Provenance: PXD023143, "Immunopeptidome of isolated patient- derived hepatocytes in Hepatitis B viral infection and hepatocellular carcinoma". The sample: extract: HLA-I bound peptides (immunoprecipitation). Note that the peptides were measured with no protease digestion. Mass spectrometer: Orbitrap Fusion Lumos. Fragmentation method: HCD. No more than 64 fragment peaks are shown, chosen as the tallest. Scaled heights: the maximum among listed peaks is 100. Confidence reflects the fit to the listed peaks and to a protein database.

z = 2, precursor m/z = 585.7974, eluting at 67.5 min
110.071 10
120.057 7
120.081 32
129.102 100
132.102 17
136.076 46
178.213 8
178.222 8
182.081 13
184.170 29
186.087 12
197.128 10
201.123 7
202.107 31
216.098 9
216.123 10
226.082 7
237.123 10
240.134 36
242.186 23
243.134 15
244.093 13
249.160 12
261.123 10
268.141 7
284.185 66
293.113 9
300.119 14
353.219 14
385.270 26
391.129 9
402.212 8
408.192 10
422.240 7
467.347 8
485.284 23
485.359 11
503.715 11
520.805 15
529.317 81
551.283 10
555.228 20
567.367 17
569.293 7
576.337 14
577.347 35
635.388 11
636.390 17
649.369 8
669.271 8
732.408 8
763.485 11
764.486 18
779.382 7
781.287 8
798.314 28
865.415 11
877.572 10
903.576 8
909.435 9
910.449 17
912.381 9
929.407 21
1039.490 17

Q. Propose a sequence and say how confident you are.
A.
* KLPYFM(+15.99)NEL | very high

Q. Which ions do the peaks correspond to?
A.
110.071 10 ?
120.057 7 ?
120.081 32 imm F
129.102 100 ?
132.102 17 y1
136.076 46 imm Y
178.213 8 ?
178.222 8 ?
182.081 13 ?
184.170 29 ?
186.087 12 ?
197.128 10 ?
201.123 7 ?
202.107 31 ?
216.098 9 ?
216.123 10 ?
226.082 7 ?
237.123 10 ?
240.134 36 ?
242.186 23 b2
243.134 15 y2-18
244.093 13 ?
249.160 12 ?
261.123 10 ?
268.141 7 ?
284.185 66 ?
293.113 9 ?
300.119 14 ?
353.219 14 ?
385.270 26 ?
391.129 9 internal M(+15.99)NE
402.212 8 ?
408.192 10 internal PYF
422.240 7 ?
467.347 8 ?
485.284 23 ?
485.359 11 ?
503.715 11 ?
520.805 15 ?
529.317 81 ?
551.283 10 ?
555.228 20 internal PYFM(+15.99)
567.367 17 ?
569.293 7 ?
576.337 14 ?
577.347 35 ?
635.388 11 ?
636.390 17 ?
649.369 8 b5
669.271 8 internal PYFM(+15.99)N
732.408 8 b6-64
763.485 11 ?
764.486 18 ?
779.382 7 b6-17
781.287 8 ?
798.314 28 internal PYFM(+15.99)NE
865.415 11 ?
877.572 10 ?
903.576 8 ?
909.435 9 ?
910.449 17 b7
912.381 9 y7-17
929.407 21 y7
1039.490 17 b8

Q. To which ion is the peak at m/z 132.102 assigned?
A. What appears at m/z 132.102 is y1, namely the last residue (L), charge 1+.

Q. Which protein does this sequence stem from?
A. Testis-expressed protein 2 (TEX2, Q8IWB9), residues 857 to 865.